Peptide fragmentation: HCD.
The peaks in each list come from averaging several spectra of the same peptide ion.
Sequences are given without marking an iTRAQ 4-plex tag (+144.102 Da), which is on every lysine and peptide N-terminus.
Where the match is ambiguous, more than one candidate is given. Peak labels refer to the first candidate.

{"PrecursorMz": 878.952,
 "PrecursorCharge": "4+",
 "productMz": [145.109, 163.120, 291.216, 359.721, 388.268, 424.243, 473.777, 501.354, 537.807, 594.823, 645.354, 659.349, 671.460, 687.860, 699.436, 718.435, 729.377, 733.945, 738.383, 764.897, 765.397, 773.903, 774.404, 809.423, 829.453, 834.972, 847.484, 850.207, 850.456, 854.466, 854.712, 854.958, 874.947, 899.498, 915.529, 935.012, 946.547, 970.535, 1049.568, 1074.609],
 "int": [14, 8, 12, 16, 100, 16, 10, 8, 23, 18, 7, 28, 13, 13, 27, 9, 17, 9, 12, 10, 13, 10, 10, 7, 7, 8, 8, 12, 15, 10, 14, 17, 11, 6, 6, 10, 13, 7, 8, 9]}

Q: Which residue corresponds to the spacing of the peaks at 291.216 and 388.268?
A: Between the peaks lies a gap of 97.052, matching proline (P), for which the residue mass is 97.053.

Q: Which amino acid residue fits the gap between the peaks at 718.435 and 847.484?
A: The two peaks differ by 129.049; this matches glutamate (E), residue mass 129.043.

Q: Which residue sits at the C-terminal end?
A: Lysine (K).

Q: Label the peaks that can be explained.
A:
| m/z | ion |
|---|---|
| 145.109 | tag ion |
| 291.216 | y1 |
| 359.721 | b4^2 |
| 388.268 | y2 |
| 424.243 | b5^2 |
| 473.777 | b6^2 |
| 501.354 | y3 |
| 537.807 | b7^2 |
| 594.823 | b8^2 |
| 659.349 | b9^2 |
| 671.460 | y5 |
| 687.860 | b10^2 |
| 699.436 | y10^2 |
| 718.435 | b4 |
| 729.377 | b11-18^2 |
| 733.945 | y11-98^2 |
| 738.383 | b11^2 |
| 764.897 | b12-18^2 |
| 765.397 | b12-17^2 |
| 773.903 | b12^2 |
| 774.404 | b12^2 isotope |
| 809.423 | b13^2 |
| 834.972 | y13-98^2 |
| 847.484 | b5 |
| 854.466 | prec-98^4 |
| 854.712 | prec-98^4 isotope |
| 854.958 | prec-98^4 2nd isotope |
| 899.498 | y14-98^2 |
| 915.529 | y7 |
| 935.012 | y15-98^2 |
| 946.547 | b6 |
| 970.535 | y16-98^2 |
| 1049.568 | y18-98^2 |
| 1074.609 | b7 |

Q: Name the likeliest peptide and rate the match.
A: VSKDEVQNEGTAAESDS(+79.97)PLKEDGLLPK (prob. 0.95)

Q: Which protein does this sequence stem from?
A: Cell cycle and apoptosis regulator protein 2 (Ccar2, Q8VDP4), residues 596 to 622.

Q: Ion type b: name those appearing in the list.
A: b4, b5, b6, b7, b8, b9, b10, b11, b12 and b13.

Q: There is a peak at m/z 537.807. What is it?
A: The peak at m/z 537.807 belongs to b7^2, i.e. the first 7 residues (VSKDEVQ), charge 2+.

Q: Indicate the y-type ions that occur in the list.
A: y1, y2, y3, y5, y7 and y10.